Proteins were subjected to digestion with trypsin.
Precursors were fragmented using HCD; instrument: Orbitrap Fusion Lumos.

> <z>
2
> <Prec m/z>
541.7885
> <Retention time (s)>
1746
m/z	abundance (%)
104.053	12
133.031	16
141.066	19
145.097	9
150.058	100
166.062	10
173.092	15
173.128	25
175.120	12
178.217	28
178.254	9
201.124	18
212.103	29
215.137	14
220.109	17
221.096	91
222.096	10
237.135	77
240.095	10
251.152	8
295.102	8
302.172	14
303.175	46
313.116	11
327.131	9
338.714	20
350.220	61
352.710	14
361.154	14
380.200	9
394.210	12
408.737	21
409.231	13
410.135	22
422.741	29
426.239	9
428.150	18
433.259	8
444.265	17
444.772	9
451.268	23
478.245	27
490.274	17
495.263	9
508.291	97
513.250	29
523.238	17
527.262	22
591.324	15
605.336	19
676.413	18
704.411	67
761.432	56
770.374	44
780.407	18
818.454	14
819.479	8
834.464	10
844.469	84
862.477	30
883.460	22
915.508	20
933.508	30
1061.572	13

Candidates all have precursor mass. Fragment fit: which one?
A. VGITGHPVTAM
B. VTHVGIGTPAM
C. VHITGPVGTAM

The answer is C.

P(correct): 0.99
Fragment annotation: y1+ (150.06), y2+ (221.10), b2+ (237.14), b3+ (350.22), b4+ (451.27), b5+ (508.29), b6+ (605.34), b6++ (303.18), b7+ (704.41), b7++ (352.71), b8+ (761.43), b9+ (862.48), b10+ (933.51), y4-H2O+ (361.15), b4-H2O+ (433.26), b5-H2O+ (490.27), b9-H2O+ (844.47), b9-H2O++ (422.74), b10-H2O+ (915.51), a7+ (676.41), TA-CO internal (145.10), TA internal (173.09), IT internal (215.14), HI internal (251.15), immonium M (104.05)